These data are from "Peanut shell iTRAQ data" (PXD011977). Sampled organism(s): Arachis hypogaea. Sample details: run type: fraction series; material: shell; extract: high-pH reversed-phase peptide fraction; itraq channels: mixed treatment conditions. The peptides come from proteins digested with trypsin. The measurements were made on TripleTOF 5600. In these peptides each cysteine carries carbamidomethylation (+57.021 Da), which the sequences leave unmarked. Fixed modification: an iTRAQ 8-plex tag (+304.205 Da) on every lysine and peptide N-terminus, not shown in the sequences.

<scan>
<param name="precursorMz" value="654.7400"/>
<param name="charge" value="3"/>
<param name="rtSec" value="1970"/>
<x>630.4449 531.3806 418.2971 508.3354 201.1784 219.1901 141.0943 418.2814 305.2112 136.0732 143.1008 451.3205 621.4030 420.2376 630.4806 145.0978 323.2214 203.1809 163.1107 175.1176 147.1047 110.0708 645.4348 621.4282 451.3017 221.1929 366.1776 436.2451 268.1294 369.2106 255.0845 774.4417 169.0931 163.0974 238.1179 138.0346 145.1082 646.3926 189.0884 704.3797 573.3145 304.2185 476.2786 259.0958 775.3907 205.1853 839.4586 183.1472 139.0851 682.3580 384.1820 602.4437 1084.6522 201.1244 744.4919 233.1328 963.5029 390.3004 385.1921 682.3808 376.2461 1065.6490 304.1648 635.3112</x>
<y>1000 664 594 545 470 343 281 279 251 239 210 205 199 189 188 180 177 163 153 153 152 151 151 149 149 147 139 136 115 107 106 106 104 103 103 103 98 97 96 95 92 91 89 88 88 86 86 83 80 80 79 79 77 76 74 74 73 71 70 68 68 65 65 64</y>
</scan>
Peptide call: LLVPASQAGSLIGK - 50%; or ILVPASQAGSLIGK - 50%
Neutral mass: 1961.198 Da
Marked peaks for the first candidate: whole tag at 305.2112, a1+ at 390.3004, b1+ at 418.2971, y1+ at 451.3205, y2+ at 508.3354, b2+ at 531.3806, a3+ at 602.4437, y3+ at 621.4282, b3+ at 630.4449, b8+ at 1084.6522